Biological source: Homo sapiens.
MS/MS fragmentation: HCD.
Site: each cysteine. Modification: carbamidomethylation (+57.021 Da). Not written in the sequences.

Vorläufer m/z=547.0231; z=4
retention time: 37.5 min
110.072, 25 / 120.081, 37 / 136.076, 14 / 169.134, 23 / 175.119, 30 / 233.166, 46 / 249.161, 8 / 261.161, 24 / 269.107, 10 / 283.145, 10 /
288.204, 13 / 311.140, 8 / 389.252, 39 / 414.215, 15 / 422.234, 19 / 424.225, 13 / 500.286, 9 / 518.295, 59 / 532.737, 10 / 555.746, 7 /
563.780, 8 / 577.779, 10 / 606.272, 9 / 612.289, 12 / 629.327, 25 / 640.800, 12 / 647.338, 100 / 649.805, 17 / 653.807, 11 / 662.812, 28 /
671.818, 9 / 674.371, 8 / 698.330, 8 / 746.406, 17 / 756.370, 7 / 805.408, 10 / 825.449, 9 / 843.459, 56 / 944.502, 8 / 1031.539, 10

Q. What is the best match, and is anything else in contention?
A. LFYLHMPDHSTPVEETLR
Probability correct: 0.99

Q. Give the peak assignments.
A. 175.119: y1, 288.204: y2, 389.252: y3, 518.295: y4, 647.338: y5, 746.406: y6, 843.459: y7, 422.234: y7^2+, 944.502: y8, 1031.539: y9, 756.370: y13^2+, 261.161: b2, 424.225: b3, 674.371: b5, 805.408: b6, 577.779: b9^2+, 671.818: b11^2+, 500.286: y4-18, 629.327: y5-18, 825.449: y7-18, 612.289: b10-18^2+, 662.812: b11-18^2+, 233.166: a2, 269.107: int HM, 283.145: int FY-28, 311.140: int FY, 414.215: int YLH, 110.072: Imm-H, 120.081: Imm-F, 136.076: Imm-Y

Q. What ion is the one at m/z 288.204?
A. It is y2 at m/z 288.204: the last 2 residues (LR), charge 1+.

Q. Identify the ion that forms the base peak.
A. m/z 647.338 represents y5, namely the last 5 residues (EETLR), charge 1+.